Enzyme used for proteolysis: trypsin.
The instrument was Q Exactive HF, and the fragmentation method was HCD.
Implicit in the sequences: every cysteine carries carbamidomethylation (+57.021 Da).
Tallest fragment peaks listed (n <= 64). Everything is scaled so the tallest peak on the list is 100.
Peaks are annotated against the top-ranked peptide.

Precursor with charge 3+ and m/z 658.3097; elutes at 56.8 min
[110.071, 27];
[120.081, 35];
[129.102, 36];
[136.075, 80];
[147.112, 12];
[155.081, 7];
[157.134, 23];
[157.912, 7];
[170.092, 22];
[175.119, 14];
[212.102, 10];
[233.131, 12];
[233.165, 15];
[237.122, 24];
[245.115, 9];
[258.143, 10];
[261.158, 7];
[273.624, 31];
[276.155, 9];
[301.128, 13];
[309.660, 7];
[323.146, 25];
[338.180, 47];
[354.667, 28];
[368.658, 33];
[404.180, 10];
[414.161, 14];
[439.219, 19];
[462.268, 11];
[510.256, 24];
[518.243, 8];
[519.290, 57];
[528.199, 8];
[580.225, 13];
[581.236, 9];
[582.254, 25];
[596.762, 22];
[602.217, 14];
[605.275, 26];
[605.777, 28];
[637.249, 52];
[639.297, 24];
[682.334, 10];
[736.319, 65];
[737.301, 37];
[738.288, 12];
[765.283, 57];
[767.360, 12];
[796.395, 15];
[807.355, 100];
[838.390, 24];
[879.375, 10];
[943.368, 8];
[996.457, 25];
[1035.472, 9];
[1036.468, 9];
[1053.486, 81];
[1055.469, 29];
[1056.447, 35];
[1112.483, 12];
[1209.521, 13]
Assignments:
807.355 → b8
1053.486 → y10
136.075 → imm Y
736.319 → b7
637.249 → b6
129.102 → y1-H2O
368.658 → b7 2+
110.071 → imm H
323.146 → b3
996.457 → y9
510.256 → y4
838.390 → y7
639.297 → y5
439.219 → y3
580.225 → b5
147.112 → y1
767.360 → y6
404.180 → b8 2+
258.143 → y2-H2O
212.102 → int(NP)
1036.468 → y10-NH3
276.155 → y2
1035.472 → y10-H2O
518.243 → y10-H2O 2+
First choice: HANPCGVAIGGTAQEAYEK
Conf.: secure, 99%
Modified residues: only the fixed ones; Molecular formula: C83H129N25O29S; Error: -1.8 ppm; Share of listed intensity explained: 49%; Precursor neutral mass: 1971.907 Da